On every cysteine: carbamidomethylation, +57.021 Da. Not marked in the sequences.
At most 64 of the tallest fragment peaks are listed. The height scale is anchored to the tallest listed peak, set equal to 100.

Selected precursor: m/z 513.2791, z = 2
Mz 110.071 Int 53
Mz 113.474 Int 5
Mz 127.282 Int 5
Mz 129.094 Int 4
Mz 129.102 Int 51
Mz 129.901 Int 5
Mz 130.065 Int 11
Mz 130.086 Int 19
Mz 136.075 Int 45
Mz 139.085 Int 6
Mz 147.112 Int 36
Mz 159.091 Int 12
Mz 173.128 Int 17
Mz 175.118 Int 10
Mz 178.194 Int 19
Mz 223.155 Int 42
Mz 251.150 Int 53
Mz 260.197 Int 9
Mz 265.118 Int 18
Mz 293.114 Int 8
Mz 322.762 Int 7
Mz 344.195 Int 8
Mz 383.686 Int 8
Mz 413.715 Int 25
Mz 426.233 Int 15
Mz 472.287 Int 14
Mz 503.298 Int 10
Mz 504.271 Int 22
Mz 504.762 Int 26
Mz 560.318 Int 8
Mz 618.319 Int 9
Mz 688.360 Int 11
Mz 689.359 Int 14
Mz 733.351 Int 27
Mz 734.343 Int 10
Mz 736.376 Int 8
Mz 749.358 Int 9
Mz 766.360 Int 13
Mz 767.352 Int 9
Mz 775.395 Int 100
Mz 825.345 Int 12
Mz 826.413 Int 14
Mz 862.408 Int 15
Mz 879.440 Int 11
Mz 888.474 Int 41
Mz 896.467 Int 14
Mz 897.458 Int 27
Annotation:
110.071: imm(H)
129.102: y1-H2O
130.086: y1-NH3
147.112: y1
159.091: imm(W)
260.197: y2
383.686: b6^2+
413.715: y6^2+
504.271: parent-H2O^2+
504.762: parent-NH3^2+
560.318: y4
689.359: y5
766.360: b6
826.413: y6
862.408: b7-NH3
879.440: b7
897.458: y7
Candidate: KAHENWLK [99%]
Modifications: none
Chemical formula: C47H72N14O12
Calculated mass: 1024.5454 Da
Precursor error: -1.7 ppm
Explained intensity: 40%
Bond coverage: 6 of 7
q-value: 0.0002
Organism: Homo sapiens
Measured neutral mass: 1024.544 Da
Probably co-isolated: HLSSEPLSR (2+, m/z 513.27): y1 175.118, b2 251.150, y4 472.287, y6 688.360, y7 775.395, y8 888.474

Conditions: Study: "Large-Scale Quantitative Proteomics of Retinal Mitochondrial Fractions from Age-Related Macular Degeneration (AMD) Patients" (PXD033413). The material is from Homo sapiens. Digest: trypsin. MS used: Orbitrap Fusion Lumos.